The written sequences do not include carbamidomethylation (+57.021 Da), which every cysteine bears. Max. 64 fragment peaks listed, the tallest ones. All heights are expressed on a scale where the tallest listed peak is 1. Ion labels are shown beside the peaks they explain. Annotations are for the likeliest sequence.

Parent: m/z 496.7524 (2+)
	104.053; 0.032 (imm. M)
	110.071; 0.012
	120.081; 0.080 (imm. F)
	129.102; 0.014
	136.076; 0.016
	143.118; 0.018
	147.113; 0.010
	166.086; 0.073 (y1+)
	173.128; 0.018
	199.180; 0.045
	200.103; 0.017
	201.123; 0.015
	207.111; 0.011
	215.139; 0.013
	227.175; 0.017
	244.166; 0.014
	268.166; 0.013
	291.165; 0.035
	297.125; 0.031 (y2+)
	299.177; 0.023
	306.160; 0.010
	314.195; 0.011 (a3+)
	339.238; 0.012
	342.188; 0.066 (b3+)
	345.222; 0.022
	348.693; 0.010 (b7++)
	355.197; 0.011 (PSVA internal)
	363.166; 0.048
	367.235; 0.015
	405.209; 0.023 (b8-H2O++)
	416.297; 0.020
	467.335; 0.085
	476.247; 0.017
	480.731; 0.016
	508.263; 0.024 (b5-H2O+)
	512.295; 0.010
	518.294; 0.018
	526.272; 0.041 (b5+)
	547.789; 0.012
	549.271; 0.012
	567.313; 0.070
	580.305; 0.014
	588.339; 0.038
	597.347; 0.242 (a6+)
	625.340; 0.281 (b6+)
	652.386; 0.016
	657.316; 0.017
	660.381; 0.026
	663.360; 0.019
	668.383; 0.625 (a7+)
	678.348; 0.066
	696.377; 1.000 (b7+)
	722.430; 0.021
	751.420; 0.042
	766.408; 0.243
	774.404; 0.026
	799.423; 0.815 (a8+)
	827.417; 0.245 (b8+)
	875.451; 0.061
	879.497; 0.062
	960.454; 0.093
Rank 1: ANRPSVAMF
How sure: firm
Alternatives: none
Molecular formula: C43H69N13O12S
Calculated mass: 991.4909 Da
Bond coverage: 5 of 8
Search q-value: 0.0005
Protein: 60S ribosomal protein L18a (PPAR00522_LOCUS14045, A0A7S0YJ75)
Order not fixed by the main ion series: A1-R3, P4-S5

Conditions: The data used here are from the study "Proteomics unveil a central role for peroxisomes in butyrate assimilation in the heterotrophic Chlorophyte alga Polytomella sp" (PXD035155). Sample species: Polytomella sp. SAG 198.80. Sample details: strain: SAG 198.80; material: cells; medium: HAP medium with acetate (1 gC/L); time: exponential growth phase. Enzyme used for proteolysis: trypsin. The data come from Q Exactive HF.